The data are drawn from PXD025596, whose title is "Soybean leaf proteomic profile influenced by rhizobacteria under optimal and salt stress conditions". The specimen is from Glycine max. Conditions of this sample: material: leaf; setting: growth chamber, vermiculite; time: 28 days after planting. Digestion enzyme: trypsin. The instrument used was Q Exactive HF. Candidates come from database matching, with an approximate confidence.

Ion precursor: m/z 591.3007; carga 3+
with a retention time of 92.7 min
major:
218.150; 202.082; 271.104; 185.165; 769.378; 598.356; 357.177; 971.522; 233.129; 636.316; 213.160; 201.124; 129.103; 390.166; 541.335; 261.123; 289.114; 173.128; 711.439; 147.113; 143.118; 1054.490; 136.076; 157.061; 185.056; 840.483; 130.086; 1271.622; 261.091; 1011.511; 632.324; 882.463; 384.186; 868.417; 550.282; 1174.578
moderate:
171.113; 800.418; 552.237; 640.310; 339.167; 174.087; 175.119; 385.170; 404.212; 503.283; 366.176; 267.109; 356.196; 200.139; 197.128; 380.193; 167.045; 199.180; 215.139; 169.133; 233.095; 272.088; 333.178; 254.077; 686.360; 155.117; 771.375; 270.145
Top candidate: SNSLVPYELHEVADAK
Probability correct: 99%
Other contenders: none in contention
Molecular formula: C78H122N20O27 | Mass error: +0.8 ppm | Share of listed intensity explained: 70% | Cleavages seen: 13 of 15 | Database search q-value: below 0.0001 | Observed mass: 1770.880 Da
Fragment ions: y2 = 218.150, b2 = 202.082, b3-H2O = 271.104, internal LV-CO = 185.165, y7 = 769.378, internal VADA = 357.177, internal PY-CO = 233.129, y11(2+) = 636.316, internal LV = 213.160, y2-NH3 = 201.124, y1-H2O = 129.103, internal PYE = 390.166, internal PY = 261.123, b3 = 289.114, y1 = 147.113, internal VA-CO = 143.118, imm(Y) = 136.076, b2-NH3 = 185.056, y1-NH3 = 130.086, y11 = 1271.622, y9 = 1011.511, y6 = 632.324, y8 = 882.463, b4-H2O = 384.186, y10 = 1174.578, internal VA = 171.113, internal PYELH = 640.310, a2 = 174.087, b4-NH3 = 385.170, y4 = 404.212, y5 = 503.283, internal HEV = 366.176, internal HE = 267.109, y2-H2O = 200.139, internal VP = 197.128, internal ELH = 380.193, internal VP-CO = 169.133, b3-NH3 = 272.088, y3 = 333.178